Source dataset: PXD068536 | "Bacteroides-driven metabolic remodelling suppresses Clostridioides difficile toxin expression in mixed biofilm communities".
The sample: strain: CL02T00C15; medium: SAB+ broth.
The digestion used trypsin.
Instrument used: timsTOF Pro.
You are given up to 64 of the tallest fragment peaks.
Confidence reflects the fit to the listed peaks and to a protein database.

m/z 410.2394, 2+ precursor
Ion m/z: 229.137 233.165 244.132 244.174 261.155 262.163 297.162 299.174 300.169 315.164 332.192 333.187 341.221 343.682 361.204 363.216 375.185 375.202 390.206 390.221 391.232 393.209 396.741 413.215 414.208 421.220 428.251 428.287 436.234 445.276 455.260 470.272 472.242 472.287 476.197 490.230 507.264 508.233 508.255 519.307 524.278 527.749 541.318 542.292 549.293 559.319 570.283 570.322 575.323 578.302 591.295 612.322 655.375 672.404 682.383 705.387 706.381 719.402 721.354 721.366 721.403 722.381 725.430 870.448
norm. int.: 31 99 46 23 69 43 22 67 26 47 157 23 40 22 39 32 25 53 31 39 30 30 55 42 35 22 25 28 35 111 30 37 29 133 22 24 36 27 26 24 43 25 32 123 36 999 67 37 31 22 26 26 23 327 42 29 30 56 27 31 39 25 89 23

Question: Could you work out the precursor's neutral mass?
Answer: Result 818.464 Da; calc: (m/z − 1.00728) × 2.

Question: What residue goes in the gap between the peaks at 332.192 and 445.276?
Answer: Subtraction gives 113.084, which matches the residue mass of leucine or isoleucine (L/I) (113.084).

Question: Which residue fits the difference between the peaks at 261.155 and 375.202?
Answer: For a gap of 114.047, the match is asparagine (N), with residue mass 114.043.

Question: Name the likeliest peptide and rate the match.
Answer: FINLANK [0.99]

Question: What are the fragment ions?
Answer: 332.192 [y3], 445.276 [y4], 672.404 [y6], 261.155 [b2], 375.202 [b3], 559.319 [b5], 244.132 [y2-NH3], 315.164 [y3-NH3], 428.251 [y4-NH3], 655.375 [y6-NH3], 470.272 [b4-H2O], 541.318 [b5-H2O], 542.292 [b5-NH3], 233.165 [a2], 413.215 [NLAN internal]

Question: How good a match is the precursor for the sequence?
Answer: Theoretical m/z = 410.2398, thus error = -1.0 ppm.

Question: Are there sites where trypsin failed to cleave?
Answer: None present.